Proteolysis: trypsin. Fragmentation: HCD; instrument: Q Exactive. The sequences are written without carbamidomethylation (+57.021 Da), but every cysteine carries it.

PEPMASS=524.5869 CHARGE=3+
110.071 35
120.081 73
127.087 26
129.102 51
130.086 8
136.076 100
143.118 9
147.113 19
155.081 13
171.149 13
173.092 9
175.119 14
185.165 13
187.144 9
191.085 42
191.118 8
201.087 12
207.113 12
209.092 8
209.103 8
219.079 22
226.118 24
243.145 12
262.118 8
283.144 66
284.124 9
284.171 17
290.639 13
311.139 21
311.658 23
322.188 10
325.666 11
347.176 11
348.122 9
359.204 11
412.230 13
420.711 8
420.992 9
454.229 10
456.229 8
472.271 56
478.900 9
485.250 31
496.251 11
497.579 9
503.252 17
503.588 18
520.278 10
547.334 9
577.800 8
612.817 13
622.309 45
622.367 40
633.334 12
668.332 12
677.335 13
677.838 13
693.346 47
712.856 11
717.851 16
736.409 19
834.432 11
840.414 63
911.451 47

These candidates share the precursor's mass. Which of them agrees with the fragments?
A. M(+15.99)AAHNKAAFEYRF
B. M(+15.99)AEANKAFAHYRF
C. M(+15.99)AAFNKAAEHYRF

B, sequence M(+15.99)AEANKAFAHYRF.

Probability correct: 0.99
Peak annotations: 322.188 = y2, 485.250 = y3, 622.309 = y4, 311.658 = y4(2+), 693.346 = y5, 347.176 = y5(2+), 840.414 = y6, 420.711 = y6(2+), 911.451 = y7, 456.229 = y7(2+), 520.278 = y8(2+), 612.817 = y10(2+), 677.335 = y11(2+), 712.856 = y12(2+), 219.079 = b2, 348.122 = b3, 668.332 = y11-H2O(2+), 155.081 = b2-CH4SO, 284.124 = b3-CH4SO, 191.085 = a2, 503.252 = p-CH4SO(3+), 173.092 = internal AE-CO, 201.087 = internal AE, 209.103 = internal AH, 243.145 = internal NK, 110.071 = immonium H, 120.081 = immonium F, 136.076 = immonium Y, 503.588 = p-CH4SO(3+)+i, 677.838 = y11(2+)+i